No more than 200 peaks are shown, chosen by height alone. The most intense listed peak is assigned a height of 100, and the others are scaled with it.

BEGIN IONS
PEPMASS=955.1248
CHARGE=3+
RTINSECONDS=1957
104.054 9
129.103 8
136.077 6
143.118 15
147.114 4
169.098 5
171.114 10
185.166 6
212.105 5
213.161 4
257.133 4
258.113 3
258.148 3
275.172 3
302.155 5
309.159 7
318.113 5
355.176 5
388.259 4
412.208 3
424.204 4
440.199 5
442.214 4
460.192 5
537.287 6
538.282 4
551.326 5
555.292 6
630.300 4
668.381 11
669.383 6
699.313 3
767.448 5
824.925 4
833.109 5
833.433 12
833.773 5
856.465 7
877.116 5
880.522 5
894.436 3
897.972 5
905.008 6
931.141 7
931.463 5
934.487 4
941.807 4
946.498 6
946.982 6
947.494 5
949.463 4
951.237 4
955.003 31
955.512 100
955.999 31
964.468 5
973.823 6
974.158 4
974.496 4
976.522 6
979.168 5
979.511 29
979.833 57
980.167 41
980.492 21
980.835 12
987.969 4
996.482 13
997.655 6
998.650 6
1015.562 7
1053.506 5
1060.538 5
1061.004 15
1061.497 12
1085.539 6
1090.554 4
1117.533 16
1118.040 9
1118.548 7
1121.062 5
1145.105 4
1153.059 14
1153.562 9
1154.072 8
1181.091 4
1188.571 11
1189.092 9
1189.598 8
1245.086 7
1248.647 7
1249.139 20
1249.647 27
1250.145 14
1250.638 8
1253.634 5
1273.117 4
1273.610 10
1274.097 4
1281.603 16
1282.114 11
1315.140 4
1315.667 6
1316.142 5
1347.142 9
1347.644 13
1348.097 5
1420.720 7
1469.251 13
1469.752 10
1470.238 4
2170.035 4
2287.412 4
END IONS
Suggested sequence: AVMGEAALEYVRPN[Deamidated]M[Oxidation]GGEDFSAYLQK, probability 80% / none of these, probability 20%
Labelled peaks:
147.114 → y1
275.172 → y2
388.259 → y3
551.326 → y4
856.465 → y7
996.482 → y17^2+
1061.004 → y18^2+
1117.533 → y19^2+
1153.059 → y20^2+
1188.571 → y21^2+
1281.603 → y23^2+
1347.142 → y24^2+
171.114 → b2
302.155 → b3
630.300 → b7
129.103 → y1-H2O
258.148 → y2-NH3
964.468 → y17-CH4SO^2+
987.969 → y17-NH3^2+
1085.539 → y19-CH4SO^2+
1121.062 → y20-CH4SO^2+
143.118 → a2
258.113 → internal GEA
318.113 → internal MGE
104.054 → immonium M
136.077 → immonium Y
1061.497 → y18^2+ isotope
1118.040 → y19^2+ isotope
1118.548 → y19^2+ 2nd isotope
1153.562 → y20^2+ isotope
1154.072 → y20^2+ 2nd isotope
1282.114 → y23^2+ isotope
1347.644 → y24^2+ isotope

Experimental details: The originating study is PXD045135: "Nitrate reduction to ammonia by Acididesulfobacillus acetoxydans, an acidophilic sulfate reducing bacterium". Species of origin: Acididesulfobacillus acetoxydans. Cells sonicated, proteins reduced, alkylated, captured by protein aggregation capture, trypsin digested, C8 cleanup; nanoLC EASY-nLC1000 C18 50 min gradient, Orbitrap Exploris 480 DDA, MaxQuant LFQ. Conditions of this sample: strain: DSM 29876; material: cells; medium: anoxic basal medium with glycerol and yeast extract; time: mid-exponential phase; treatment: nitrate as electron acceptor (20 mM nitrate). The protease used was trypsin. MS instrument: Orbitrap Exploris 480 | fragmentation: HCD.